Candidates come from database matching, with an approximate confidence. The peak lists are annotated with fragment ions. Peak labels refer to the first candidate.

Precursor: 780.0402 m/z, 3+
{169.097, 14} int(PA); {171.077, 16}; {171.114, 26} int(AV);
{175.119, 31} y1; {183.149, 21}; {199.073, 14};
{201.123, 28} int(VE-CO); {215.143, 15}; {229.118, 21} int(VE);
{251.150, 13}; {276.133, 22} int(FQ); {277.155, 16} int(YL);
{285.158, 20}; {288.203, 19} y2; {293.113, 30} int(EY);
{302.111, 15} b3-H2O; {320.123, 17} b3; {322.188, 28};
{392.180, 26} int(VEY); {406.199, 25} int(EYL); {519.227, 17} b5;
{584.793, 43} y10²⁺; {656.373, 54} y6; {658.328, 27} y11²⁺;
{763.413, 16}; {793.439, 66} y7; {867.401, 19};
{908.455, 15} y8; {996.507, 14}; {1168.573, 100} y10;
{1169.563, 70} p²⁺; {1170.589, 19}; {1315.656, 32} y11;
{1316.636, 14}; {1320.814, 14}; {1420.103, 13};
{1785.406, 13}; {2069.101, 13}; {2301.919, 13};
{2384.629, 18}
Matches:
- DGFQAVEYLFPYDHPAAEIR	0.90
Formula: C109H152N26O32
Calculated mass: 2337.1066 Da
Error: -3.3 ppm
Share of listed intensity explained: 71%
Backbone bonds with an ion: 9 of 19

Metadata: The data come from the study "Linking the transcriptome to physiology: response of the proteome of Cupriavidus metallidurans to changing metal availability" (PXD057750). Taxonomy: Cupriavidus metallidurans CH34. Conditions of this sample: medium: Tris-buffered mineral salt medium with sodium gluconate. The protease used was trypsin. Acquisition details: instrument Orbitrap Exploris 480, fragmentation HCD.